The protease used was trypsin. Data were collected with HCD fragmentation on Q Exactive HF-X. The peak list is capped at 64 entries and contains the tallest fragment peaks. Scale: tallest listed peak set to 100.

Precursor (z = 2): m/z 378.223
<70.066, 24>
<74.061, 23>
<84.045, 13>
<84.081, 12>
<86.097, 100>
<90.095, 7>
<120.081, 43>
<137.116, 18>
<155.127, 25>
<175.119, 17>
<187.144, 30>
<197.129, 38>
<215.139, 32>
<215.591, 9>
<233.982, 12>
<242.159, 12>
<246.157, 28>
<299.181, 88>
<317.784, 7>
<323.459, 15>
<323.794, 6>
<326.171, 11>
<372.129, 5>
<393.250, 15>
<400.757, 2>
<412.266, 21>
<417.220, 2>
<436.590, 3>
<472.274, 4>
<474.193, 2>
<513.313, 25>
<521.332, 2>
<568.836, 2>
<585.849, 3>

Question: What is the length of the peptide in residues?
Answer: Residue count: 7.

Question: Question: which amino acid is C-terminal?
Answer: That is lysine (K).

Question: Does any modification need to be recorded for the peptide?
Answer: The answer is yes: a heavy SILAC label on K7.

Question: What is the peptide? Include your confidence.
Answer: ELTIGSK(+8.01)
Assignment confidence: very high, 99%
Lower-ranked matches: -

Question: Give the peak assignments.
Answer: 74.06 imm. T, 84.05 imm. E-18, 86.10 imm. L/I, 137.12 y(1)-18, 155.13 y(1), 215.14 a(2), 242.16 y(2), 299.18 y(3), 326.17 b(3)-18, 412.27 y(4), 513.31 y(5)

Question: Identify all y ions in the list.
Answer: y1, y2, y3, y4 and y5.

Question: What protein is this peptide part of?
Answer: Protein S100-A6 (S100a6, P14069), residues 41 to 47.

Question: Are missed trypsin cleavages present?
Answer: The peptide contains none.

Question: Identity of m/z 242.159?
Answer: The annotation at m/z 242.159 is y(2), which stands for the last 2 residues (SK), charge 1+.